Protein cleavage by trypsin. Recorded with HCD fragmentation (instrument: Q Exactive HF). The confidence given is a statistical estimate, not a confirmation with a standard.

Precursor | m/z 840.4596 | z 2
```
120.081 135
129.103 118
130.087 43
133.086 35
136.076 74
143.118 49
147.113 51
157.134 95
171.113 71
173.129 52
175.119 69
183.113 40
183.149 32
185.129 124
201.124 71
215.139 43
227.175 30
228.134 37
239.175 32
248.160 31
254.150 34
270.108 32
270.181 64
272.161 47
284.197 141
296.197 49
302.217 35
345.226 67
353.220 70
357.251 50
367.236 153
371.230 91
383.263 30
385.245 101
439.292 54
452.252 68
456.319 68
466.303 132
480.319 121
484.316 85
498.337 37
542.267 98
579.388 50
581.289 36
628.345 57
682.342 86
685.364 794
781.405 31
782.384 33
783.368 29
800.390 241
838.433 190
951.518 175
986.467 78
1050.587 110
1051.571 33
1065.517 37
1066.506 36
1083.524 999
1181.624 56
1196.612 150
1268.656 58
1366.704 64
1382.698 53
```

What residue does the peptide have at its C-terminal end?
The residue is arginine (R).

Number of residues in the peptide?
Residue count: 16.

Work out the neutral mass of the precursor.
It is 1678.905 Da, since (m/z − 1.00728) × 2 gives that value.

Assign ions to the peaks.
175.119 y1 +R | 345.226 y3 +GL | 628.345 y6 +PGE | 685.364 y7 +G | 800.390 y8 +D | 986.467 y9 +W | 1083.524 y10 +P | 542.267 y10^2+ | 1196.612 y11 +L | 1366.704 y13 +GL | 201.124 b2 +VT | 371.230 b4 +IG | 484.316 b5 +L | 782.384 y8-H2O | 783.368 y8-NH3 | 1065.517 y10-H2O | 1066.506 y10-NH3 | 183.113 b2-H2O | 296.197 b3-H2O | 353.220 b4-H2O | 466.303 b5-H2O | 579.388 b6-H2O | 173.129 a2 | 456.319 a5 | 143.118 IG-CO internal | 171.113 IG internal | 215.139 TI internal | 227.175 LL internal | 254.150 TIG-H2O internal | 270.108 DGP internal | 272.161 TIG internal | 284.197 IGL internal | 385.245 TIGL internal

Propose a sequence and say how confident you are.
VTIGLLPWDGPGEGLR
How sure: 99%

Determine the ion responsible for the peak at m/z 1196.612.
Peak m/z 1196.612 -> y11: the last 11 residues (LPWDGPGEGLR), charge 1+.

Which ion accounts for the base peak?
m/z 1083.524 is labelled y10, which refers to the last 10 residues (PWDGPGEGLR), charge 1+.